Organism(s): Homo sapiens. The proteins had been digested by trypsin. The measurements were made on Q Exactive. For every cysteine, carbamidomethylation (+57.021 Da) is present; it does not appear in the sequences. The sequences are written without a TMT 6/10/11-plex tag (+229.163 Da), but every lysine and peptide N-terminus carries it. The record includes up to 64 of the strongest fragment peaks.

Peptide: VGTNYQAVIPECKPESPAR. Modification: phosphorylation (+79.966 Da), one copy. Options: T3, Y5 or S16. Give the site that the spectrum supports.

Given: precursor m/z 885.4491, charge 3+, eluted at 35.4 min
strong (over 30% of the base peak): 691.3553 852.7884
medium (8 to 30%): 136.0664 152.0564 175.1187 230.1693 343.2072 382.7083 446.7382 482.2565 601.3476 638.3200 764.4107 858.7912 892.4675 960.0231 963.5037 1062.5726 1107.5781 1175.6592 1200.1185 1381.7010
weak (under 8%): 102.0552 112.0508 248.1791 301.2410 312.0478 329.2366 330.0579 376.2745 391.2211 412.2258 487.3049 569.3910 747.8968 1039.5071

The modification sits at S16, so the peptide is VGTNYQAVIPECKPES[+79.9663]PAR. The assignment to S16 agrees with b7 at 963.5037, b8 at 1062.5726 and b9 at 1175.6592, while the assignment to Y5 does not. Fits S16, not T3: b4 at 601.3476, b7 at 963.5037 and b8 at 1062.5726.

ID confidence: 0.99
Identified fragments: {"852.7884": "prec-H3PO4+++", "691.3553": "y10-H3PO4++", "1381.7010": "y10-H3PO4", "963.5037": "b7", "1062.5726": "b8", "230.1693": "cleaved tag", "343.2072": "y3", "1107.5781": "b16-H3PO4++", "601.3476": "b4", "1175.6592": "b9", "960.0231": "b13++", "892.4675": "b6", "175.1187": "y1", "764.4107": "b5", "638.3200": "y6-H3PO4", "747.8968": "y11-H3PO4++", "329.2366": "b1", "102.0552": "Imm-E", "487.3049": "b3", "301.2410": "a1", "412.2258": "y4-H3PO4"}